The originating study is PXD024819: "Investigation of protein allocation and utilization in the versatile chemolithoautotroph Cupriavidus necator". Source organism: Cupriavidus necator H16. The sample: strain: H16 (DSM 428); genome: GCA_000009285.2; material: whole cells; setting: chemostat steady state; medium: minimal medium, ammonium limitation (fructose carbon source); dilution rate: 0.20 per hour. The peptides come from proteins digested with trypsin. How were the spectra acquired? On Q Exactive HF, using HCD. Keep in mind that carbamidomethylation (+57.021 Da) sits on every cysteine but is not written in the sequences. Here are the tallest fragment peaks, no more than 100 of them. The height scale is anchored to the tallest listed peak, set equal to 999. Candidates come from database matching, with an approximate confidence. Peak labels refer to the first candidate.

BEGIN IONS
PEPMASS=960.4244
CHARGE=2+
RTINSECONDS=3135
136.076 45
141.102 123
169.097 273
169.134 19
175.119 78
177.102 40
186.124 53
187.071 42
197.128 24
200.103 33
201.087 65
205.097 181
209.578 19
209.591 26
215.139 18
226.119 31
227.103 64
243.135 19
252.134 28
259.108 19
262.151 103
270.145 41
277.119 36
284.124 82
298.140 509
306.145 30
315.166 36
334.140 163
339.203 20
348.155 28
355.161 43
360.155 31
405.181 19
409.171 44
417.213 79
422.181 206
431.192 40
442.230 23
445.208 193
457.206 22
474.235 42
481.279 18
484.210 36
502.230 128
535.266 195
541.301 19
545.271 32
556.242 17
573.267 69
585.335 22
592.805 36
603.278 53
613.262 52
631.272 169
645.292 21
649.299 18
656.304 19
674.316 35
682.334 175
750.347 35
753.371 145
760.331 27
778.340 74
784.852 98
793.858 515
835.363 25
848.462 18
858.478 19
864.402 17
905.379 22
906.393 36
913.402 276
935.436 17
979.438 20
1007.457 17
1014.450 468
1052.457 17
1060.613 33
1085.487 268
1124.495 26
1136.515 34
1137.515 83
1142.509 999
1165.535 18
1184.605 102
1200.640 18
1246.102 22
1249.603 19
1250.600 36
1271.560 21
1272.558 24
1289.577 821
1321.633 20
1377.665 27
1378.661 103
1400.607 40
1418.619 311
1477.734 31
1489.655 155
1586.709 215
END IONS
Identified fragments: 175.119 -> y1 | 262.151 -> y2 | 422.181 -> y3 | 535.266 -> y4 | 682.334 -> y5 | 753.371 -> y6 | 913.402 -> y7 | 1014.450 -> y8 | 1085.487 -> y9 | 1142.509 -> y10 | 1289.577 -> y11 | 645.292 -> y11^2 | 1418.619 -> y12 | 1489.655 -> y13 | 1586.709 -> y14 | 793.858 -> y14^2 | 205.097 -> b2 | 334.140 -> b3 | 431.192 -> b4 | 502.230 -> b5 | 631.272 -> b6 | 778.340 -> b7 | 835.363 -> b8 | 906.393 -> b9 | 1007.457 -> b10 | 1124.495 -> y10-H2O | 1271.560 -> y11-H2O | 1272.558 -> y11-NH3 | 1400.607 -> y12-H2O | 784.852 -> y14-H2O^2 | 613.262 -> b6-H2O | 760.331 -> b7-H2O | 177.102 -> a2 | 306.145 -> a3 | 474.235 -> a5 | 603.278 -> a6 | 750.347 -> a7 | 141.102 -> internal-PA-CO | 169.097 -> internal-PA | 187.071 -> internal-GE | 201.087 -> internal-AE | 227.103 -> internal-EP | 259.108 -> internal-EF-H2O | 277.119 -> internal-EF | 284.124 -> internal-GEP | 298.140 -> internal-EPA | 348.155 -> internal-AEF | 355.161 -> internal-GEPA | 445.208 -> internal-PAEF | 573.267 -> internal-PAEFGA
Assignment: FGEPAEFGATCAFLCSR
Match confidence: 99%
Lower-ranked matches: nothing close
PTMs: only the fixed ones
Molecular formula: C84H122N22O26S2
Calculated monoisotopic mass: 1918.8342 Da
Mass error: +0.0 ppm
Bond coverage: 15 of 16
From protein: Dehydrogenase with different specificities (Related to short-chain alcohol dehydrogenases) (H16_A0931, Q0KD44)
Location: 225-241
Species: Cupriavidus necator
Neutral mass: 1918.834 Da
Residues whose order the peaks leave open: F1-G2